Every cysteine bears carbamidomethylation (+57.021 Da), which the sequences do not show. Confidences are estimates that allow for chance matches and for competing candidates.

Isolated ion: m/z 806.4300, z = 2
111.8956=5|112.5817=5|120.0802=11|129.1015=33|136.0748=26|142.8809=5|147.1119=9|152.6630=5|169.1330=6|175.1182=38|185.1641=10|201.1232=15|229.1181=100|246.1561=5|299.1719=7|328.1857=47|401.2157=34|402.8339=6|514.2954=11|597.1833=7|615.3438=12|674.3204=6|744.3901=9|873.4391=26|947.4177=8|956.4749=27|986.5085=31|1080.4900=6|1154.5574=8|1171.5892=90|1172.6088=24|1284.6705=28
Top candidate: VEVIGQLEETLPER, probability 0.99
Mods: none
Chemical formula: C70H118N18O25
Error: -3.8 ppm
Share of listed intensity explained: 69%
Bonds covered: 10 of 13
Organism: Homo sapiens
Stretches of unproven order: V1-E2, G5-Q6, P12-E13
Peaks accounted for: 229.1181 [b2] | 1171.5892 [y10] | 328.1857 [b3] | 175.1182 [y1] | 401.2157 [y3] | 986.5085 [y8] | 1284.6705 [y11] | 873.4391 [y7] | 201.1232 [a2] | 615.3438 [y5] | 514.2954 [y4] | 744.3901 [y6] | 1154.5574 [y10-NH3] | 299.1719 [int IGQ]

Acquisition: The sample was prepared from Homo sapiens. Recorded for this sample: material: saphenous vein tissue; clinical group: varicose vein; extract: 4 M guanidine hydrochloride extract. Ion dissociation was performed by HCD.